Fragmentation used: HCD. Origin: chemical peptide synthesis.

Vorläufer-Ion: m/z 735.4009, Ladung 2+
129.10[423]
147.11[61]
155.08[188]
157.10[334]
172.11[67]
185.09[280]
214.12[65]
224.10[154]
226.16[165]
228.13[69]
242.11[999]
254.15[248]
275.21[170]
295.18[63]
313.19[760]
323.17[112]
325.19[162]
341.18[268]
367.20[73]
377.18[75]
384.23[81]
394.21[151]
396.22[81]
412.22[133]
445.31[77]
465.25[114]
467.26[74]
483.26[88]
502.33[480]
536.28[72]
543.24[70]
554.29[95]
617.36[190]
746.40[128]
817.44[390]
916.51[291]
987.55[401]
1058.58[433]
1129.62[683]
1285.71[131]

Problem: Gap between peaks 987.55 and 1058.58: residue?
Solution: Measured gap 71.03 versus residue mass 71.04: a match to alanine (A).

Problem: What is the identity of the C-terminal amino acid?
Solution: Lysine [K].

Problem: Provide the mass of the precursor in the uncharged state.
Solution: The expression (m/z − 1.00728) × 2 evaluates to 1468.787 Da.

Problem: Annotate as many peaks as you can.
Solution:
  147.11 y_1
  275.21 y_2
  445.31 y_4
  502.33 y_5
  617.36 y_6
  746.40 y_7
  817.44 y_8
  916.51 y_9
  987.55 y_10
  1058.58 y_11
  1129.62 y_12
  1285.71 y_14
  185.09 b_2
  242.11 b_3
  341.18 b_4
  412.22 b_5
  483.26 b_6
  554.29 b_7
  129.10 y_1-H2O
  224.10 b_3-H2O
  323.17 b_4-H2O
  394.21 b_5-H2O
  465.25 b_6-H2O
  536.28 b_7-H2O
  157.10 a_2
  214.12 a_3
  313.19 a_4
  155.08 internal-PG
  228.13 internal-GVA
  254.15 internal-PGV
  325.19 internal-PGVA
  396.22 internal-PGVAA
  467.26 internal-PGVAAA

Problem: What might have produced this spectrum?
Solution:
1. SPGVAAAVAEDGGLKK 99%

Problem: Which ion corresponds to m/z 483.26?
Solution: Peak at m/z 483.26, assigned b_6: the first 6 residues (SPGVAA), charge 1+.